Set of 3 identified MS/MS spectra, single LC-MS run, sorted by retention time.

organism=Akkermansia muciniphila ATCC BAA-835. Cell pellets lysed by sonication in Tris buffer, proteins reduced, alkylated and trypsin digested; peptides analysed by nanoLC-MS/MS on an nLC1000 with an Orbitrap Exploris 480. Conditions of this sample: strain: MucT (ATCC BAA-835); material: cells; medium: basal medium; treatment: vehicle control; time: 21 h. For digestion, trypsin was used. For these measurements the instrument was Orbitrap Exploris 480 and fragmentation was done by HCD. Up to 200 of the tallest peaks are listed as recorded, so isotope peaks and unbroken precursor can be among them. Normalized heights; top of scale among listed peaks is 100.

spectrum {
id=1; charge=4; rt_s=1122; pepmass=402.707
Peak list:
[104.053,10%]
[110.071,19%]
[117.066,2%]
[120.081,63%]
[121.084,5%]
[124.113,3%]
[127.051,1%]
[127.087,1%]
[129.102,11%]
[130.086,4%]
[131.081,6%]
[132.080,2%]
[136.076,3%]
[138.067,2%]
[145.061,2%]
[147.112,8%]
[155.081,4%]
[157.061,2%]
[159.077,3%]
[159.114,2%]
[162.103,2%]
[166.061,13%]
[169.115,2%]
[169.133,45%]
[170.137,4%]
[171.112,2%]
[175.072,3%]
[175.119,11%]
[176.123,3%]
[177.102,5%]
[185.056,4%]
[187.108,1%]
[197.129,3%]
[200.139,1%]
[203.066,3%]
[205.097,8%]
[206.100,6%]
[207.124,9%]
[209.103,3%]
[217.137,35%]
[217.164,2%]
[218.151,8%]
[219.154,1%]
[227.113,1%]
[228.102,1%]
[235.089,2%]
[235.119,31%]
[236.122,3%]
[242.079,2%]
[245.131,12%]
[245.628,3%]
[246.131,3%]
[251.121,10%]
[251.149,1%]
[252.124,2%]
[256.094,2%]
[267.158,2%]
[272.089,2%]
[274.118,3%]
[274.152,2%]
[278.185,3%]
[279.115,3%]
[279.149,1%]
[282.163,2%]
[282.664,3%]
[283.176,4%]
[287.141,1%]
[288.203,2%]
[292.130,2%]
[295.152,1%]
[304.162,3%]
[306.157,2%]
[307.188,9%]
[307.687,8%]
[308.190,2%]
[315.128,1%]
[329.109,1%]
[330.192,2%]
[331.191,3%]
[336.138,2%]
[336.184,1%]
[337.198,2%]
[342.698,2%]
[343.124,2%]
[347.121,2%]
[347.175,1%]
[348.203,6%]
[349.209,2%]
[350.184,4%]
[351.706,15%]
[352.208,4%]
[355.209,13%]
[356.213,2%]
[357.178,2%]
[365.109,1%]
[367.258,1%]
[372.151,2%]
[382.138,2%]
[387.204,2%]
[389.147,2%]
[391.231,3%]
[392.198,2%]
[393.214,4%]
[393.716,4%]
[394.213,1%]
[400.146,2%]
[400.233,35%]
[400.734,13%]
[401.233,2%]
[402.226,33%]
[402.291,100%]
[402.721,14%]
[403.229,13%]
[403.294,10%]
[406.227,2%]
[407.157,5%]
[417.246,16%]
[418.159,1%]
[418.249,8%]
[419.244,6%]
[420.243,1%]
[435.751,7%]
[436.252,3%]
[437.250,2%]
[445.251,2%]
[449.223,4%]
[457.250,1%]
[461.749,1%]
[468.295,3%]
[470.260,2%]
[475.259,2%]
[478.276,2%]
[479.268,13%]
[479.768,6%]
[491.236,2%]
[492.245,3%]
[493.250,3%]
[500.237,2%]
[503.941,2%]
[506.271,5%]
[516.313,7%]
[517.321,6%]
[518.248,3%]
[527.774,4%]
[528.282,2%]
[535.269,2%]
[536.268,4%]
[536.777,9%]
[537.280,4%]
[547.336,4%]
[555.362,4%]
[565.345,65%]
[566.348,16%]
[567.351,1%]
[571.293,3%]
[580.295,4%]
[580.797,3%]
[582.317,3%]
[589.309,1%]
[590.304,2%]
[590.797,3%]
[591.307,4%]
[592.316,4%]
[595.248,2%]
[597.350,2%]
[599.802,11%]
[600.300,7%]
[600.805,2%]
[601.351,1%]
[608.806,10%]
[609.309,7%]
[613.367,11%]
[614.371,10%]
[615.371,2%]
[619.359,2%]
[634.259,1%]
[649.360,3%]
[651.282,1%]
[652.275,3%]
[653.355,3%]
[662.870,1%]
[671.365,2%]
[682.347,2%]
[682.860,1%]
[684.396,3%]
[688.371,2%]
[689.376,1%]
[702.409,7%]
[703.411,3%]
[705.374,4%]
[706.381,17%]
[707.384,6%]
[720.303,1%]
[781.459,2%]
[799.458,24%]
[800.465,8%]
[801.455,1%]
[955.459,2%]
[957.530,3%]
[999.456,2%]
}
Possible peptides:
- LMFGSDSAPHPIHAK, 0.99
Calculated mass: 1606.7926 Da
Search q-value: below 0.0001
Neutral mass: 1606.799 Da
Annotated peaks:
104.053,imm M
110.071,imm H
117.066,internal GS-CO
120.081,imm F
121.084,imm F+i
127.051,internal GS-H2O
129.102,y1-H2O
130.086,y1-NH3
131.081,internal SA-CO
145.061,internal GS
147.112,y1
159.077,internal SA
175.072,internal SD-CO
177.102,internal FG-CO
185.056,internal SD-H2O
200.139,y2-H2O
203.066,internal SD
205.097,internal FG
207.124,internal PH-CO
209.103,internal HA
217.137,a2
218.151,y2
219.154,y2+i
235.119,internal PH
236.122,internal PH+i
245.131,b2
251.121,internal MF-CO
251.149,internal IH
252.124,internal MF-CO+i
267.158,y7^3
274.118,internal FGS-H2O
279.115,internal MF
283.176,y5^2
292.130,internal FGS
306.157,internal APH
336.138,internal MFG
337.198,y3-H2O
347.121,internal GSDS
348.203,internal HPI
349.209,internal HPI+i
351.706,y6^2
352.208,y6^2+i
355.209,y3
356.213,y3+i
387.204,y11^3
392.198,b3
400.233,y7^2
400.734,y7^2+i
401.233,y7^2+2i
407.157,internal FGSD
435.751,y8^2
436.252,y8^2+i
449.223,b4
468.295,y4
470.260,y9-H2O^2
479.268,y9^2
479.768,y9^2+i
518.248,b5-H2O
527.774,y10-H2O^2
536.777,y10^2
537.280,y10^2+i
565.345,y5
566.348,y5+i
567.351,y5+2i
571.293,y11-H2O^2
580.295,y11^2
580.797,y11^2+i
582.317,internal PHPIH
599.802,y12-H2O^2
600.300,y12-H2O^2+i
600.805,y12-H2O^2+2i
608.806,y12^2
609.309,y12^2+i
651.282,b6
653.355,internal PHPIHA
682.347,y13^2
702.409,y6
703.411,y6+i
720.303,b7-H2O
799.458,y7
800.465,y7+i
957.530,y9
Likely co-fragmented peptide: YKEAVPVLER, charge 3, m/z 401.90; its peaks: y1 175.119, y2 304.162, y3 417.246, b4 492.245, y4 516.313, y5 613.367, b6 688.371

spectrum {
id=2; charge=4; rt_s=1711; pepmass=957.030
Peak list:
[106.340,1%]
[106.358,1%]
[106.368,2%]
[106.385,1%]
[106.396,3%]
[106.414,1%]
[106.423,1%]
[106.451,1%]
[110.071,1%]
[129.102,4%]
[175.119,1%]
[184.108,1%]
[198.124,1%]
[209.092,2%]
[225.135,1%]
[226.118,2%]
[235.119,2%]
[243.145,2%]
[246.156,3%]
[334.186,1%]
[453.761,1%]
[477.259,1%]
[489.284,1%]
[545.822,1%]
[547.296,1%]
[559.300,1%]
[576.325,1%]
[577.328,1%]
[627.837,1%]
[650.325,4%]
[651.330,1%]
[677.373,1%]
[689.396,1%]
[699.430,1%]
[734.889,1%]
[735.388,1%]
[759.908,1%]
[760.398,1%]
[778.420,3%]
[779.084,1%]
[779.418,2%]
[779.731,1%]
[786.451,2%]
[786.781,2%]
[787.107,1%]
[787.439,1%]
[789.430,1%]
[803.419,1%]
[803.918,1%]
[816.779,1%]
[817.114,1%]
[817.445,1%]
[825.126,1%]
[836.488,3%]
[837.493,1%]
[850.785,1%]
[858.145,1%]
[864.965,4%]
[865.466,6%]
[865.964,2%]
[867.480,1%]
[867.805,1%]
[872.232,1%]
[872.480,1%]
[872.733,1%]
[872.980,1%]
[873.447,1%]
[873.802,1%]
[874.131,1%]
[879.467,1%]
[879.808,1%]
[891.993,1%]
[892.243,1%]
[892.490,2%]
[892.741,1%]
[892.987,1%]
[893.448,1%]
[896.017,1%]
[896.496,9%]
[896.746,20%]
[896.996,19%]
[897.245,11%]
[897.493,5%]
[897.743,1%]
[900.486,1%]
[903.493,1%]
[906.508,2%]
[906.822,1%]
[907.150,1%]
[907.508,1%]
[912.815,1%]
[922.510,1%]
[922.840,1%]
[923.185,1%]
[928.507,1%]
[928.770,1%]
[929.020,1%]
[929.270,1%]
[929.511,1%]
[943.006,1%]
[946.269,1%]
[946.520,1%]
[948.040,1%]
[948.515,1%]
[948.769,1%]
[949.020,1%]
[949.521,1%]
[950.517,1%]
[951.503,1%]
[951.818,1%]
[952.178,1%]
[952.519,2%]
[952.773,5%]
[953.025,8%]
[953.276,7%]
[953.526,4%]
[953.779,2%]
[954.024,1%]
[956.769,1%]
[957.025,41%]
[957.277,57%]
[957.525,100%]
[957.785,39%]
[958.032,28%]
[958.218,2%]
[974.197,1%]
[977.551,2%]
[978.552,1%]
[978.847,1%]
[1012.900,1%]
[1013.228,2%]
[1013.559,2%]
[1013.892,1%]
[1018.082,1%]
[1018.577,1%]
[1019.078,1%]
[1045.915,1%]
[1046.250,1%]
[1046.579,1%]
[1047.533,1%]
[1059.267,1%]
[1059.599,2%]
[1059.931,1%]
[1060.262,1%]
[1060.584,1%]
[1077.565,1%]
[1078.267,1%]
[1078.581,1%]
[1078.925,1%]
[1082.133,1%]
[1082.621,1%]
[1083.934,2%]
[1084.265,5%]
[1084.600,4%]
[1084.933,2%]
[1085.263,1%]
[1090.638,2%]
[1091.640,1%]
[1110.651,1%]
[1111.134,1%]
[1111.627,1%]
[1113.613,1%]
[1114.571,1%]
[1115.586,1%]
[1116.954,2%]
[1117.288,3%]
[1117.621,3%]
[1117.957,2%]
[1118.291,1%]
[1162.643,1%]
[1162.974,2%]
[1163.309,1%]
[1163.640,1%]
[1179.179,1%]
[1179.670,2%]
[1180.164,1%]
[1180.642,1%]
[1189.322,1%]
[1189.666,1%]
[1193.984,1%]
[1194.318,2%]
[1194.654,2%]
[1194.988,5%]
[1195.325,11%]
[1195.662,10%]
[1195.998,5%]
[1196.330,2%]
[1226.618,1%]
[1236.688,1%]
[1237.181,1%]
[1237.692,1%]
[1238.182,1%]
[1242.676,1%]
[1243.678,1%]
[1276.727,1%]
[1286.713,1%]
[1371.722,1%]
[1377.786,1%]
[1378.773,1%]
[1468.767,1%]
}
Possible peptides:
- NKPHVNVGTIGHVDHGKTSLTAAITSVLAKKGFAEAR, 0.99
Calculated mass: 3824.0809 Da
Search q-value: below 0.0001
Neutral mass: 3824.091 Da
Annotated peaks:
110.071,imm H
175.119,y1
225.135,b2-H2O
226.118,b2-NH3
243.145,b2
246.156,y2
334.186,internal PHV
453.761,y8^2
477.259,b4
489.284,y9^2
545.822,y10^2
547.296,internal PHVNV
559.300,b11^2
576.325,b5
577.328,b5+i
627.837,b12^2
650.325,y6
651.330,y6+i
677.373,b13^2
689.396,y13^2
734.889,b14^2
735.388,b14^2+i
760.398,y7-H2O
778.420,y7
779.084,b23^3
779.418,y7+i
786.451,y23^3
786.781,y23^3+i
789.430,b7
803.419,b15^2
803.918,b15^2+i
816.779,b24^3
817.114,b24^3+i
817.445,b24^3+2i
872.232,y34^4
872.480,y34^4+i
872.733,y34^4+2i
872.980,y34^4+3i
879.467,b26^3
879.808,b26^3+i
896.496,y35^4
896.746,y35^4+i
896.996,y35^4+2i
897.245,y35^4+3i
903.493,y26^3
906.508,y8
907.508,y8+i
922.510,y27^3
922.840,y27^3+i
952.519,p-H2O^4
952.773,p-NH3^4
953.025,p-NH3^4+i
953.276,p-NH3^4+2i
953.526,p-NH3^4+3i
957.025,p^4
957.277,p^4+i
957.525,p^4+2i
977.551,y9
978.552,y9+i
1012.900,y30^3
1013.228,y30^3+i
1013.559,y30^3+2i
1013.892,y30^3+3i
1018.082,y20^2
1018.577,y20^2+i
1019.078,y20^2+2i
1045.915,y31^3
1046.250,y31^3+i
1046.579,y31^3+2i
1059.267,b31^3
1059.599,b31^3+i
1059.931,b31^3+2i
1060.262,b31^3+3i
1060.584,b10
1078.267,b32^3
1082.133,y21^2
1083.934,y32^3
1084.265,y32^3+i
1084.600,y32^3+2i
1084.933,y32^3+3i
1090.638,y10
1091.640,y10+i
1110.651,y22^2
1116.954,y33^3
1117.288,y33^3+i
1117.621,y33^3+2i
1117.957,y33^3+3i
1162.643,y34^3
1162.974,y34^3+i
1163.309,y34^3+2i
1163.640,y34^3+3i
1179.179,y23^2
1193.984,b35^3
1194.318,b35^3+i
1194.654,b35^3+2i
1194.988,y35^3
1195.325,y35^3+i
1195.662,y35^3+2i
1195.998,y35^3+3i
1236.688,y24^2
1237.181,y24^2+i
1237.692,y24^2+2i
1276.727,y12
1377.786,y13
1468.767,b14

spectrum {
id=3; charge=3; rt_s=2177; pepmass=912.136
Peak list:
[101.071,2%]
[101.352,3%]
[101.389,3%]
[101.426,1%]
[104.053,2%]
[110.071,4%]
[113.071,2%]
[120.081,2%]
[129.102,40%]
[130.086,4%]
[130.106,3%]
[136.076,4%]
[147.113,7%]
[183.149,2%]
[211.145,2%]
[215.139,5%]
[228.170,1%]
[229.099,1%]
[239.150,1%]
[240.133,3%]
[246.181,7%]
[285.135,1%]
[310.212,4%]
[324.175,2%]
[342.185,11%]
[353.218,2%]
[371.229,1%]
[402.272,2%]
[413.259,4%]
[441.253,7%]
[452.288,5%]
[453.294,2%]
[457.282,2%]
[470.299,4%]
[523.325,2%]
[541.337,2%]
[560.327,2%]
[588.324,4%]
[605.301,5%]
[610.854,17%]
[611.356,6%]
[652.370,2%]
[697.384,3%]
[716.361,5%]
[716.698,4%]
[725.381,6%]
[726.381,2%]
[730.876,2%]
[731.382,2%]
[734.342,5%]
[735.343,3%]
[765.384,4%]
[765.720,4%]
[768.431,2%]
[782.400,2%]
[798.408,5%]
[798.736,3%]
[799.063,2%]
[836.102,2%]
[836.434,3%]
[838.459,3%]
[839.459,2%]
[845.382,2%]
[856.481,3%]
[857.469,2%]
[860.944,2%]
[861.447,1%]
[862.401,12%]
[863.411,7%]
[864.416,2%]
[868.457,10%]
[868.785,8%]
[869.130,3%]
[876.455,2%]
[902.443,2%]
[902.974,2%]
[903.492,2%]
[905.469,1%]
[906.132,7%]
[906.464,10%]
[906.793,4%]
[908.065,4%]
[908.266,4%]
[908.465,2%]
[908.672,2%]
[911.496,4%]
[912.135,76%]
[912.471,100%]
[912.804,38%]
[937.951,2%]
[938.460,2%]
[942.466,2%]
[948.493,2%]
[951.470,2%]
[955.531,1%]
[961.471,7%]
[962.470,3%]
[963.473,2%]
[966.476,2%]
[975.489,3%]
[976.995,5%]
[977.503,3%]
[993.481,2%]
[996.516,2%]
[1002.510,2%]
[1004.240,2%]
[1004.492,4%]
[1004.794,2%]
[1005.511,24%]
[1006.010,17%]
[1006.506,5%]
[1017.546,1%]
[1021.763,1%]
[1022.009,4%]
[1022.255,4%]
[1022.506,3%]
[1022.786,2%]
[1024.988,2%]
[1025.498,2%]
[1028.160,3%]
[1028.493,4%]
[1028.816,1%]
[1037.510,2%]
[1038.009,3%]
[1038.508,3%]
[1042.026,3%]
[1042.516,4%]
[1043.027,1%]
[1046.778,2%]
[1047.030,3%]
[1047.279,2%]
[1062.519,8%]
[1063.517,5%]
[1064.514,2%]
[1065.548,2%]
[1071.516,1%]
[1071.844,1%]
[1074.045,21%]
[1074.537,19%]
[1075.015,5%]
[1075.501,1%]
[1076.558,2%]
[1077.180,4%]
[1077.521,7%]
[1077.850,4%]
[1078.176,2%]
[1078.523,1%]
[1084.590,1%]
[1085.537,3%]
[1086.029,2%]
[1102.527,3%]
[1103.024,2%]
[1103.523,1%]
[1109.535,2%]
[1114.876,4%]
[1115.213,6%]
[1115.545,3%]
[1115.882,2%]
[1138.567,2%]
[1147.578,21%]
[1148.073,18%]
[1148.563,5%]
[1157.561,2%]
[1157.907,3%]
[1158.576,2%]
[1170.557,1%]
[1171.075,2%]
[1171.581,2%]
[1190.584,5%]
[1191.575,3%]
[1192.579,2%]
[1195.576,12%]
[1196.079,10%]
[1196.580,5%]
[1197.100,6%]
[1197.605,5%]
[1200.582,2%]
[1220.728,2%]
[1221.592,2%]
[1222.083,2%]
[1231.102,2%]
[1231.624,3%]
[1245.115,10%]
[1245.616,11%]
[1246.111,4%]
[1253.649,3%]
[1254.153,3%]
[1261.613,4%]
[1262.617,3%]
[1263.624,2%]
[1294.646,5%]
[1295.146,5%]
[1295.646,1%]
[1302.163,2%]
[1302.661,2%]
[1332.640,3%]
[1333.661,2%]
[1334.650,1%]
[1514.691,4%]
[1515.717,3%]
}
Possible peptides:
- MPLVFHGGSGSELSDIREAVSYGVVK, 0.99
Calculated mass: 2733.3796 Da
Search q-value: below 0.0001
Neutral mass: 2733.386 Da
Annotated peaks:
104.053,imm M
110.071,imm H
120.081,imm F
129.102,y1-H2O
130.086,y1-NH3
130.106,y1-H2O+i
136.076,imm Y
147.113,y1
183.149,internal PL-CO
211.145,internal PL
228.170,y2-H2O
229.099,b2
246.181,y2
285.135,internal FH
310.212,internal PLV
324.175,b3-H2O
342.185,b3
402.272,y4
413.259,a4
441.253,b4
457.282,internal PLVF
560.327,a5
588.324,b5
610.854,y11^2
611.356,y11^2+i
652.370,y6
697.384,a6
725.381,b6
726.381,b6+i
768.431,y14^2
782.400,b7
798.408,y23^3
798.736,y23^3+i
836.102,y24^3
836.434,y24^3+i
868.457,y25^3
868.785,y25^3+i
876.455,y16^2
906.132,p-H2O^3
906.464,p-H2O^3+i
906.793,p-H2O^3+2i
912.135,p^3
912.471,p^3+i
912.804,p^3+2i
948.493,y18^2
976.995,y19^2
977.503,y19^2+i
996.516,y20-H2O^2
1005.511,y20^2
1006.010,y20^2+i
1006.506,y20^2+2i
1042.026,b20^2
1074.045,y21^2
1085.537,b21^2
1086.029,b21^2+i
1138.567,y22-H2O^2
1147.578,y22^2
1148.073,y22^2+i
1195.576,b23^2
1196.079,b23^2+i
1196.580,b23^2+2i
1197.100,y23^2
1197.605,y23^2+i
1245.115,b24^2
1245.616,b24^2+i
1246.111,b24^2+2i
1253.649,y24^2
1254.153,y24^2+i
1294.646,b25^2
1295.146,b25^2+i
1295.646,b25^2+2i
1302.163,y25^2
1302.661,y25^2+i
1514.691,b15